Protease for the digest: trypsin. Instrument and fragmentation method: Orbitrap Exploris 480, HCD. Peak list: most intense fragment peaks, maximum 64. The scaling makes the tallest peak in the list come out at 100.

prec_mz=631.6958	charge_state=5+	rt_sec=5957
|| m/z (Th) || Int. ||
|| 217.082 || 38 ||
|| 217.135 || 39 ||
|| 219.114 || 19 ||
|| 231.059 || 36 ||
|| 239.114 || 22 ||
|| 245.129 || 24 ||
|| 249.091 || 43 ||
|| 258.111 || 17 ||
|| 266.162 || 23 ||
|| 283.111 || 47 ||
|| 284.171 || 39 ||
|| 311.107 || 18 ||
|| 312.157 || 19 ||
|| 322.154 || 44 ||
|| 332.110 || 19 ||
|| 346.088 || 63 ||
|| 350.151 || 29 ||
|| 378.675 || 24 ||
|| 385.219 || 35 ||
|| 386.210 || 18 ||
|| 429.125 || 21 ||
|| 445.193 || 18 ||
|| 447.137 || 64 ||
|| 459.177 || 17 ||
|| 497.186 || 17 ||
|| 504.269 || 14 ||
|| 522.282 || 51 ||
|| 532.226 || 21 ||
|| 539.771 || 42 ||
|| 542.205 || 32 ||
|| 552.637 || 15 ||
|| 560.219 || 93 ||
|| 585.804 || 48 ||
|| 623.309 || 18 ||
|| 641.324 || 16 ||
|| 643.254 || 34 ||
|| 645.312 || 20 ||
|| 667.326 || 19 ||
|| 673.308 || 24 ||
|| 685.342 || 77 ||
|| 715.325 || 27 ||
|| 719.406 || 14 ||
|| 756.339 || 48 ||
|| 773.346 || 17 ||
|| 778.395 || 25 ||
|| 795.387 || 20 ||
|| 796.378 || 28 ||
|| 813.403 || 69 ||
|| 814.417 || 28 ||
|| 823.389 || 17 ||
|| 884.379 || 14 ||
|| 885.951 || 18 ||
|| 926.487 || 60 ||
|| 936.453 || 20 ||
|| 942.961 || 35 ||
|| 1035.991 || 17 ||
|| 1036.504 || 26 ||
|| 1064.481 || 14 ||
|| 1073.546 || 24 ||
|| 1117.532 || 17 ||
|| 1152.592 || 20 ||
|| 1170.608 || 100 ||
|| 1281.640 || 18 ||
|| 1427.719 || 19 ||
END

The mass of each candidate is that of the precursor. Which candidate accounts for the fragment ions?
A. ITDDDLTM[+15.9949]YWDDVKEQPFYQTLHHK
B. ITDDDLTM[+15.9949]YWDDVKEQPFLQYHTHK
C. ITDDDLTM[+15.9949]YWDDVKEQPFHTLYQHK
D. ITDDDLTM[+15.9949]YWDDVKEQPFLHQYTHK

Best fit: B
b and y ion matches: 13 for A, 17 for B, 13 for C and 15 for D.

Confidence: 99%
What each peak is:
284.17	y2
385.22	y3
522.28	y4
685.34	y5
813.40	y6
926.49	y7
1073.55	y8
1170.61	y9
585.80	y9++
1427.72	y11
778.40	y12++
942.96	y15++
1035.99	y16++
1117.53	y17++
445.19	b4
560.22	b5
673.31	b6
266.16	y2-H2O
504.27	y4-H2O
667.33	y5-H2O
795.39	y6-H2O
796.38	y6-NH3
1152.59	y9-H2O
1281.64	y10-NH3
641.32	y10-NH3++
312.16	b3-H2O
542.21	b5-H2O
756.34	b7-H2O
532.23	a5
645.31	a6
217.08	int. TD
217.14	int. PF-CO
239.11	int. HT
245.13	int. PF
249.09	int. TM[+15.9949]
283.11	int. M[+15.9949]Y-CO
311.11	int. M[+15.9949]Y
322.15	int. YW-CO
332.11	int. TDD
346.09	int. DDD
350.15	int. YW
447.14	int. TDDD
497.19	int. M[+15.9949]YW